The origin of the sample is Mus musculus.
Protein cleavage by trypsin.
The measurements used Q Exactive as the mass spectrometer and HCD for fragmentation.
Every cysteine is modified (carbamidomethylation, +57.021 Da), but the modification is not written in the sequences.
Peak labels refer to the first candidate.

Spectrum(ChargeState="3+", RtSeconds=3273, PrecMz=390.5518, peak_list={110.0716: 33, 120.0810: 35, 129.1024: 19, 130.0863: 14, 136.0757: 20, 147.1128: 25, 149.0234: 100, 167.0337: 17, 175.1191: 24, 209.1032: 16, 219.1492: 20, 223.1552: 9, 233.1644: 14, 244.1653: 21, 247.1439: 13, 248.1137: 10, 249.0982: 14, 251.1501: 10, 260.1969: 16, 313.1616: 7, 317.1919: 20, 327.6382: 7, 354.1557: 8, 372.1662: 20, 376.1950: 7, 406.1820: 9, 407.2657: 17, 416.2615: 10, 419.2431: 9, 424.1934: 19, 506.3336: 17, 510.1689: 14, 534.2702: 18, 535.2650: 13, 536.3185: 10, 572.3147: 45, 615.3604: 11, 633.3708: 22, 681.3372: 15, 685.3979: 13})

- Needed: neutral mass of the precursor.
  1168.634 Da, which is the difference m/z − 1.00728 multiplied by 3.

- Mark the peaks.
  175.1191 -> y1; 536.3185 -> y4; 633.3708 -> y5; 317.1919 -> y5(2+); 209.1032 -> b2; 424.1934 -> b4; 615.3604 -> y5-H2O; 406.1820 -> b4-H2O; 110.0716 -> immonium H; 120.0810 -> immonium F

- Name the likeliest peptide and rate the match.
  HASQLPTLFR [0.99]

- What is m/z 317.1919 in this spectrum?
  The peak at m/z 317.1919 is the ion y5(2+), which here means the last 5 residues (PTLFR), charge 2+.

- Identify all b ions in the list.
  b2 and b4.